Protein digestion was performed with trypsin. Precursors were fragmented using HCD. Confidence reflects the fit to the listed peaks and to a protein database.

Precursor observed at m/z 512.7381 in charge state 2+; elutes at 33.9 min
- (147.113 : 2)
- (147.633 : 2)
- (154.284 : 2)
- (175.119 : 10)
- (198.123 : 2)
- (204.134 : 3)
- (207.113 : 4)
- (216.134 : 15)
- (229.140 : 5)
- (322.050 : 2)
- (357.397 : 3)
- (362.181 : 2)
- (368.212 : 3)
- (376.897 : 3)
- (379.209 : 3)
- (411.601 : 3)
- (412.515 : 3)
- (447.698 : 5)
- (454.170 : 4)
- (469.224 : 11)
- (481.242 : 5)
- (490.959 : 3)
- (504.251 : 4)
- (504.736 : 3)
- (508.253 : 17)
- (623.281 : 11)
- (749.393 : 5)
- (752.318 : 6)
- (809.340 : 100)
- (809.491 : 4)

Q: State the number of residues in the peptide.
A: Residue count: 9.

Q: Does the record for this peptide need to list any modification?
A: No, none.

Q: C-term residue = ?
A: Arginine [R].

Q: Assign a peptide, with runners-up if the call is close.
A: SKGEDEGFR
Confidence in the match: firm

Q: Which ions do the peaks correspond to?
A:
ion	m/z
y7	809.340
y4	508.253
b2	216.134
y8++	469.224
y5	623.281
y1	175.119
y6	752.318
y3	379.209
b2-H2O	198.123
y3-NH3	362.181

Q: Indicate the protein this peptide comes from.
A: Thiamine ABC transporter (thiB, Q6MQ87, Bdellovibrio bacteriovorus), residues 189 to 197.

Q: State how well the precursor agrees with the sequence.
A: Error in ppm: -0.5 (calculated m/z 512.7383).